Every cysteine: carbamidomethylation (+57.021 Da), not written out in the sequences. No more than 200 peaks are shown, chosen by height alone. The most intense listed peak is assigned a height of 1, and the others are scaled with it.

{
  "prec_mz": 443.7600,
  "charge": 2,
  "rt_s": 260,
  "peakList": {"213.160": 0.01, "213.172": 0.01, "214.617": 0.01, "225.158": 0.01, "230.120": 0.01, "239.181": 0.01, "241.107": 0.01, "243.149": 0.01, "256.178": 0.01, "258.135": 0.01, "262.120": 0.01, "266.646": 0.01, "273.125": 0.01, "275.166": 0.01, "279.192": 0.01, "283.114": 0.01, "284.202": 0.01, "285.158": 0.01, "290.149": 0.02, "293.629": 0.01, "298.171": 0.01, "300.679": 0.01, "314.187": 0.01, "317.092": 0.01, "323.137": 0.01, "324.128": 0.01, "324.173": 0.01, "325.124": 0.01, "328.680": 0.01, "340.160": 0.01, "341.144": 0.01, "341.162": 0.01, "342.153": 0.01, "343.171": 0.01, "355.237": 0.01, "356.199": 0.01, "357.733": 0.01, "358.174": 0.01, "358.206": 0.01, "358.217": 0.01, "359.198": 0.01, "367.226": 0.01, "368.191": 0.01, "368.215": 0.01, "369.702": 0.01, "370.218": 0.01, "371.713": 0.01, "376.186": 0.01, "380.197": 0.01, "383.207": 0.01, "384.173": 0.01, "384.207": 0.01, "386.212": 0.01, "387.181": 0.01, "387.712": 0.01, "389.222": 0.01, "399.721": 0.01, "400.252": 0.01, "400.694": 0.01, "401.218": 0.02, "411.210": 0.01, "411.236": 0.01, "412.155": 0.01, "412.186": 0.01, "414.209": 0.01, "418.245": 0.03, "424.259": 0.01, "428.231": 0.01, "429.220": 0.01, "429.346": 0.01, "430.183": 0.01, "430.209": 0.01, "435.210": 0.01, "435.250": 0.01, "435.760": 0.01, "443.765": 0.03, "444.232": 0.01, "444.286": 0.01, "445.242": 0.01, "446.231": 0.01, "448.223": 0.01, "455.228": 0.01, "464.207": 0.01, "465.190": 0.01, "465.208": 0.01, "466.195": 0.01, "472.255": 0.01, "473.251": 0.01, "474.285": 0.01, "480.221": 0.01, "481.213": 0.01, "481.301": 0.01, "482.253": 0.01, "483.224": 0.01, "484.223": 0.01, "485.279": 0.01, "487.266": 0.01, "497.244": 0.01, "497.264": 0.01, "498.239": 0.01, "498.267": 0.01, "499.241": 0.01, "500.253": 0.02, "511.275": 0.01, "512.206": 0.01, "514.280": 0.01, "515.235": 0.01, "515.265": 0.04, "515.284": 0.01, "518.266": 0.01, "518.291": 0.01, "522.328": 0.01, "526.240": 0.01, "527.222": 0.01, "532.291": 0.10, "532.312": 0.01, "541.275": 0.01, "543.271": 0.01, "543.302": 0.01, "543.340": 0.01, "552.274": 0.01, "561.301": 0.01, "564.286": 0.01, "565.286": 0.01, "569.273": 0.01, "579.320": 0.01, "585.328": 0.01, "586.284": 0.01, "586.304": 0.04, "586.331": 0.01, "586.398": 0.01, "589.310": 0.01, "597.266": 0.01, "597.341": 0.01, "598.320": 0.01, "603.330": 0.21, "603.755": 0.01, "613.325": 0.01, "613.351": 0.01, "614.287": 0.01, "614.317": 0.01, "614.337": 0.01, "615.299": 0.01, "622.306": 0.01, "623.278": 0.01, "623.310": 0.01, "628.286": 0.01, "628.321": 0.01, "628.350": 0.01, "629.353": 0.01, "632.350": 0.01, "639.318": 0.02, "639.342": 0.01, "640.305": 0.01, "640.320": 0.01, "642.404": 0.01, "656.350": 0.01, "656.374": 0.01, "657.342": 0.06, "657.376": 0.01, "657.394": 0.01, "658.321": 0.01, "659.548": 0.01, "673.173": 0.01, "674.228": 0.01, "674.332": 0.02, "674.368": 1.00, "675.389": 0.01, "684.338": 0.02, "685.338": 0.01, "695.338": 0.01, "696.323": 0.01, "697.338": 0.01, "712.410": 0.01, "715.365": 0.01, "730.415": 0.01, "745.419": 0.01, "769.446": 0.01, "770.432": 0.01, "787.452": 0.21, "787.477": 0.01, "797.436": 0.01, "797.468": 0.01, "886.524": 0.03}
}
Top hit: VIAANKDR
ID confidence: firm
Formula: C37H67N13O12 | Theoretical neutral mass: 885.5032 Da | Mass error: +2.5 ppm | Explained intensity: 78% | Backbone bonds with an ion: 7 of 7 | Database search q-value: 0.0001 | Order not fixed by the main ion series: none
Assignments: 290.149 [y2], 418.245 [y3], 532.291 [y4], 266.646 [y4 2+], 603.330 [y5], 674.368 [y6], 787.452 [y7], 213.160 [b2], 284.202 [b3], 355.237 [b4], 712.410 [b7], 273.125 [y2-NH3], 401.218 [y3-NH3], 514.280 [y4-H2O], 515.265 [y4-NH3], 258.135 [y4-NH3 2+], 586.304 [y5-NH3], 656.350 [y6-H2O], 657.342 [y6-NH3], 328.680 [y6-H2O 2+], 769.446 [y7-H2O], 770.432 [y7-NH3], 435.250 [parent-NH3 2+], 443.765 [parent 2+], 886.524 [parent], 243.149 [internal NK], 314.187 [internal ANK], 358.174 [internal NKD]

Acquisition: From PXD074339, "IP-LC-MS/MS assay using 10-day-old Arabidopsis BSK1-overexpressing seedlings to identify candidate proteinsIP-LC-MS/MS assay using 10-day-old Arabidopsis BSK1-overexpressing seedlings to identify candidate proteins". Taxon: Arabidopsis thaliana. The sample: material: seedlings; time: 10 days; extract: anti-GFP immunoprecipitation. enzyme=trypsin. Acquisition: CID on timsTOF Pro.